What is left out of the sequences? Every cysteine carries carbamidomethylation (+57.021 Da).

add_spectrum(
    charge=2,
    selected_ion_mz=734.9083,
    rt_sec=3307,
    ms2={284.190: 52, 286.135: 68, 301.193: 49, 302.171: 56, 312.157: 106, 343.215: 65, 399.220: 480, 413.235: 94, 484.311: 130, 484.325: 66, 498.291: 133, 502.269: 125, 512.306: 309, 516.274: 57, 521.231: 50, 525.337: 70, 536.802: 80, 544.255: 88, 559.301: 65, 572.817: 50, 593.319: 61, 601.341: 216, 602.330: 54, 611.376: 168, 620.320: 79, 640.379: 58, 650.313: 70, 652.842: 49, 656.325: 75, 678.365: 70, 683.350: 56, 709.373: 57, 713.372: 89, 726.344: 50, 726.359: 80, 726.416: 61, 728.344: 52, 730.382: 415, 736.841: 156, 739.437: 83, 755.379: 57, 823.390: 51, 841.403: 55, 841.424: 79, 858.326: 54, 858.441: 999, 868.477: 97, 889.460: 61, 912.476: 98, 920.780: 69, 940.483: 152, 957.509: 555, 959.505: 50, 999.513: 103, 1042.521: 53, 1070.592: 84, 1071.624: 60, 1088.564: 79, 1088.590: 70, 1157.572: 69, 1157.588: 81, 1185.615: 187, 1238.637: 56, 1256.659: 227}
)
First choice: LVADLVQEVQQAR
Reliability: 0.99
PTMs: none
Chemical formula: C63H109N19O21
Calculated monoisotopic mass: 1467.8045 Da
Error: -1.7 ppm
Protein match: FAS-associated death domain protein (FADD, Q13158)
Organism: Homo sapiens
Measured neutral mass: 1467.802 Da
Cleavage: one end was not made by the enzyme
Order not shown by the fragments: Q10-R13
Marked peaks: 399.220 [b4], 484.311 [a5], 502.269 [y4], 512.306 [b5], 593.319 [y10++], 601.341 [y5], 611.376 [b6], 620.320 [y11-NH3++], 678.365 [y12++], 730.382 [y6], 739.437 [b7], 841.424 [y7-NH3], 858.441 [y7], 868.477 [b8], 940.483 [y8-NH3], 957.509 [y8], 1070.592 [y9], 1185.615 [y10], 1238.637 [y11-H2O], 1256.659 [y11]

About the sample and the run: Organism of origin: Homo sapiens. Sample details: material: esophagogastric junction tissue. Proteins were subjected to digestion with trypsin. Data acquired on autoflex.